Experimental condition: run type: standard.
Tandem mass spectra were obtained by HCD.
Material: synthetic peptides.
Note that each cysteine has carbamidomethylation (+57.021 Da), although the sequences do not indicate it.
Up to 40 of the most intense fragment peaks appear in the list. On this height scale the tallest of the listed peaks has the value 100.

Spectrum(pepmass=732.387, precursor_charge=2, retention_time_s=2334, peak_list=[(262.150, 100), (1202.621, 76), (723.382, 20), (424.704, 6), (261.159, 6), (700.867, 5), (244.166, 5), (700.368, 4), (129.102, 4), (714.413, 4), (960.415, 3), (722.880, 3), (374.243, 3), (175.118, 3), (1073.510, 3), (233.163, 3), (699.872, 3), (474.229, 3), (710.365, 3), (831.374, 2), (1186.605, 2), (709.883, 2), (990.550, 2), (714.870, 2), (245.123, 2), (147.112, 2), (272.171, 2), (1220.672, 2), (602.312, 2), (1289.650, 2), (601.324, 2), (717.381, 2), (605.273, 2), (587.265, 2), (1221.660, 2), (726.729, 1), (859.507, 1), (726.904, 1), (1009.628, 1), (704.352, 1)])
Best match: LFILESRMPDSR
Estimated confidence: near certain, 99%
Calculated monoisotopic mass: 1462.7602 Da
Order taken from the database: L1-F2, L4-E5, S6-R7, P9-D10
Identified fragments:
| m/z | ion |
|---|---|
| 262.150 | y2 |
| 1202.621 | b10 |
| 723.382 | prec-H2O(2+) |
| 424.704 | y7(2+) |
| 261.159 | b2 |
| 960.415 | y8-NH3 |
| 374.243 | b3 |
| 175.118 | y1 |
| 1073.510 | y9-NH3 |
| 233.163 | a2 |
| 474.229 | y4 |
| 831.374 | y7-NH3 |
| 1186.605 | y10-NH3 |
| 990.550 | b8 |
| 245.123 | y2-NH3 |
| 602.312 | y10(2+) |
| 1289.650 | b11 |
| 605.273 | y5 |
| 587.265 | y5-H2O |
| 859.507 | b7 |